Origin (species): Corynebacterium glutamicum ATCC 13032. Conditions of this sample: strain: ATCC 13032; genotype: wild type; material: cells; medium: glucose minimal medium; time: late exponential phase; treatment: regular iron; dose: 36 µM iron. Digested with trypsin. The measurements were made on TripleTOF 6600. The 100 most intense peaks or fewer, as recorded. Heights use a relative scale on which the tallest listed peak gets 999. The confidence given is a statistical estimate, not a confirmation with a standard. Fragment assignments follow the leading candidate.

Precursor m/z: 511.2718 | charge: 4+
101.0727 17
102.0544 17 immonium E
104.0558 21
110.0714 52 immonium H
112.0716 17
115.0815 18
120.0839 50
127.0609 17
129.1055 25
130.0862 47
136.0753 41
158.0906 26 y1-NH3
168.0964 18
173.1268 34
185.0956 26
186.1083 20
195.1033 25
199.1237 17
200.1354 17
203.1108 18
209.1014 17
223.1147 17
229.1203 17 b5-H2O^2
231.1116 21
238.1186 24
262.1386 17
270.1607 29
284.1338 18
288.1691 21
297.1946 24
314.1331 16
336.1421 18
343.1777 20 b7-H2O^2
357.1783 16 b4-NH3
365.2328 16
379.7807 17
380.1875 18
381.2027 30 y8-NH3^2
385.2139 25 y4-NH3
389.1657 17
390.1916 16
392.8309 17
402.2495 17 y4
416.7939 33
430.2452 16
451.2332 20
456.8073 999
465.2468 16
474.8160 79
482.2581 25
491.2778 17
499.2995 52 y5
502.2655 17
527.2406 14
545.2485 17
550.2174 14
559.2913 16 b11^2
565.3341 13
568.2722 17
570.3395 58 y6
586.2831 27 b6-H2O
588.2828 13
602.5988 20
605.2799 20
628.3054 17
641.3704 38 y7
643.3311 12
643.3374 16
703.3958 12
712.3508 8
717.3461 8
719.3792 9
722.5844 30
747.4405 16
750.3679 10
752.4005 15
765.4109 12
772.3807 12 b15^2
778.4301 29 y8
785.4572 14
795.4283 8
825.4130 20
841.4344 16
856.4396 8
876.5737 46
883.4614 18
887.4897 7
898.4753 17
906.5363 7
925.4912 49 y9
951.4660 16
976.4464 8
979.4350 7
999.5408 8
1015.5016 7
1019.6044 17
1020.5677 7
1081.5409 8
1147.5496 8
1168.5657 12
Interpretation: SGKTTEVATELFHAAPGGIR
Confidence: 90%
Monoisotopic mass: 2041.0593 Da; Bond coverage: 6 of 19; Protein: Dihydroxy-acid dehydratase (ilvD, Q8NQZ9); Location: 369-388; Measured neutral mass: 2041.058 Da; Residues whose order the peaks leave open: S1-L11, G17-R20